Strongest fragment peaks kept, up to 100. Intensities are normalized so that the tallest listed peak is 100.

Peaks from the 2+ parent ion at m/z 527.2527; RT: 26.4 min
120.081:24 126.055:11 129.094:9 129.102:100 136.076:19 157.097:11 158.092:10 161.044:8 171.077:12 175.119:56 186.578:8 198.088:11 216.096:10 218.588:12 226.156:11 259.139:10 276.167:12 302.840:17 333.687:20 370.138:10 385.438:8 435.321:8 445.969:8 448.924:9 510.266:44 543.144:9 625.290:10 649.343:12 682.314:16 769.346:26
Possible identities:
1) GVQSGDSFTR, very strong
PTMs: none | Chemical formula: C43H68N14O17 | Theoretical neutral mass: 1052.4887 Da | Precursor error: +2.0 ppm | Precursor neutral mass: 1052.491 Da | Termini: one end was not made by the enzyme | Order not fixed by the main ion series: G1-V2, S7-F8
Explained peaks: 129.102 a2 | 175.119 y1 | 510.266 y4 | 769.346 y7 | 120.081 Imm-F | 682.314 y6 | 276.167 y2 | 157.097 b2 | 198.088 int QS-H2O | 216.096 int QS | 158.092 y1-NH3 | 259.139 y2-NH3 | 625.290 y5

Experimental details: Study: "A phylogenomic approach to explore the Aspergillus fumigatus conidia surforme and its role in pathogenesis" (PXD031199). The protease used was trypsin. MS instrument: Q Exactive HF.